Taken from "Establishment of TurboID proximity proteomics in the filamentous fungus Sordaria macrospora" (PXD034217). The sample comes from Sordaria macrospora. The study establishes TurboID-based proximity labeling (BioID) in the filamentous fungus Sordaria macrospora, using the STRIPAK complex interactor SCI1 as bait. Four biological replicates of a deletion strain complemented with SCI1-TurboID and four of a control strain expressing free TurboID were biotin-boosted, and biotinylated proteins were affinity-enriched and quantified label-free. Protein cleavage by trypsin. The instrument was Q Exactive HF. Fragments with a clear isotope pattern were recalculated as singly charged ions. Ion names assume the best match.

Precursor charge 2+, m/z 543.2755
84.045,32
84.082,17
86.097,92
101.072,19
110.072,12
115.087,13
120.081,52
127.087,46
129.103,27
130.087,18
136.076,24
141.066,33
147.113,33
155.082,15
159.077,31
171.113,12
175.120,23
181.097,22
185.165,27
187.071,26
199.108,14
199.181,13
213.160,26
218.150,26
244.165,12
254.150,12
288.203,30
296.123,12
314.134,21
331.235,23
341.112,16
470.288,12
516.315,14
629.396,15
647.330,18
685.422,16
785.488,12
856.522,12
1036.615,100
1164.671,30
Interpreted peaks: 84.045 -> a1, 84.082 -> immonium K-NH3, 86.097 -> immonium L/I, 101.072 -> immonium Q, 129.103 -> y1-H2O, 130.087 -> y1-NH3, 147.113 -> y1, 218.150 -> y2, 331.235 -> y3, 341.112 -> b3
Matches:
* (pyro)-QDNSDLVLAK - 0.90
Mods: cyclisation to pyroglutamate on the N-terminus; Elemental formula: C46H76N12O18; Explained intensity: 30%; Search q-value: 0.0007; Species: Sordaria macrospora; Measured neutral mass: 1084.536 Da